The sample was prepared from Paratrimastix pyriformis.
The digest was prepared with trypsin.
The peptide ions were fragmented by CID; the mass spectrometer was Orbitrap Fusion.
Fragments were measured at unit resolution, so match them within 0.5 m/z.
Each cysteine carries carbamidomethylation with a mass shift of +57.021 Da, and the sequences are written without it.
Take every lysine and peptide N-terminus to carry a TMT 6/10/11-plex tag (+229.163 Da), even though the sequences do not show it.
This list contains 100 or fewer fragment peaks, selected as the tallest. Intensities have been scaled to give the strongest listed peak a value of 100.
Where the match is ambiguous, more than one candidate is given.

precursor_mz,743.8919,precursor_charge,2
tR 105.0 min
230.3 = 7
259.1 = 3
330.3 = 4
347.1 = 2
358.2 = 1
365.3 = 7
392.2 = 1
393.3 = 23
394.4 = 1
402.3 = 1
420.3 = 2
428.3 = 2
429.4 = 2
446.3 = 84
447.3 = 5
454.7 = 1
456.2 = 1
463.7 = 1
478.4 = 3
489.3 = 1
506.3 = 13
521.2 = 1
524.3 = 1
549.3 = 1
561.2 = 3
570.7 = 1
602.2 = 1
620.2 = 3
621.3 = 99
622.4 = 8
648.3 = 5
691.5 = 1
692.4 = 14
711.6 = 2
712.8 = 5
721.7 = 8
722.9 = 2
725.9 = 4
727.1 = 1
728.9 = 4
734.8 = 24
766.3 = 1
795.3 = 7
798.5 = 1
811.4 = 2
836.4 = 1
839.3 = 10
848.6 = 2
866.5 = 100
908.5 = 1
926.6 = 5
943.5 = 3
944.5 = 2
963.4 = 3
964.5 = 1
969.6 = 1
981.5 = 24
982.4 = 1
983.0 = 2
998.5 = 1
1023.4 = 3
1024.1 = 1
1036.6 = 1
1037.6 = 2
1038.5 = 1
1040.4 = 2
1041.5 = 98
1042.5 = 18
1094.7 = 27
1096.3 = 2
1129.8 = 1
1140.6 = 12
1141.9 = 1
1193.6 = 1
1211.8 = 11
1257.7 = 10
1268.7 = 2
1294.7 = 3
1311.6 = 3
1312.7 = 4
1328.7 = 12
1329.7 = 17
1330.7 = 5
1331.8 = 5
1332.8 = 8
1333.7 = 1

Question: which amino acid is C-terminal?
R = arginine.

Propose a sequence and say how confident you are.
YIDAFSDVATR (very strong)

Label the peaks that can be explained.
259.1 (y2-NH3), 330.3 (y3-NH3), 365.3 (a1), 393.3 (b1), 394.4 (b1 13C), 429.4 (y4-NH3), 446.3 (y4), 447.3 (y4 13C), 478.4 (a2), 506.3 (b2), 561.2 (y5), 621.3 (b3), 622.4 (b3 13C), 648.3 (y6), 692.4 (b4), 734.8 (precursor-H2O^2), 795.3 (y7), 839.3 (b5), 848.6 (y8-H2O), 866.5 (y8), 926.6 (b6), 981.5 (y9), 982.4 (y9 13C), 1041.5 (b7), 1042.5 (b7 13C), 1094.7 (y10), 1140.6 (b8), 1211.8 (b9), 1294.7 (b10-H2O), 1312.7 (b10)

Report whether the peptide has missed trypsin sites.
None present.

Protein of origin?
Band 7/Mec-2 family protein (PAPYR_6791, A0ABQ8UGX3), residues 387 to 397.

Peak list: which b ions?
b1, b2, b3, b4, b5, b6, b7, b8, b9 and b10.

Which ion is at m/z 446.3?
Peak at m/z 446.3, assigned y4: the last 4 residues (VATR), charge 1+.